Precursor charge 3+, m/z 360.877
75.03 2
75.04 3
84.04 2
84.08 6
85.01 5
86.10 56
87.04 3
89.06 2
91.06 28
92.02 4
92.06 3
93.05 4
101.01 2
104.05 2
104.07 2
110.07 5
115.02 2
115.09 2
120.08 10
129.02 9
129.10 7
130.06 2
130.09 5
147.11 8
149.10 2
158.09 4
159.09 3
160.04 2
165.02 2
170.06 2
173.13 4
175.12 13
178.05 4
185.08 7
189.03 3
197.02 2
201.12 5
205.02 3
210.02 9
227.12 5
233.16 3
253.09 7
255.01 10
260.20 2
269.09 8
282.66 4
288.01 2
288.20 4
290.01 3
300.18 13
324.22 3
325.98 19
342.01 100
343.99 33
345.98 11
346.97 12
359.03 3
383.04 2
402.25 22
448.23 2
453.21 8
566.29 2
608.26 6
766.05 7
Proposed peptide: TVHDLIGGLR
Chance of being right: 98%
Calculated monoisotopic mass: 1079.6087 Da; Share of listed intensity explained: 24%; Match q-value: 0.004; Species: Mus musculus; Measured neutral mass: 1079.609 Da
Marked peaks: {"y1": 175.12, "y2": 288.20, "y4": 402.25, "b2": 201.12, "b4": 453.21, "b5": 566.29, "y1-NH3": 158.09, "a2": 173.13, "imm(L/I)": 86.10, "imm(H)": 110.07}

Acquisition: The sample material stems from Mus musculus. Conditions of this sample: strain: C57BL/6J; material: testis; time: 8 weeks of age; extract: calmodulin immunoprecipitation eluate. Digestion enzyme: trypsin. Tandem mass spectra were obtained on Q Exactive HF. Where isotope peaks gave a fragment's charge, it was converted to its singly charged m/z.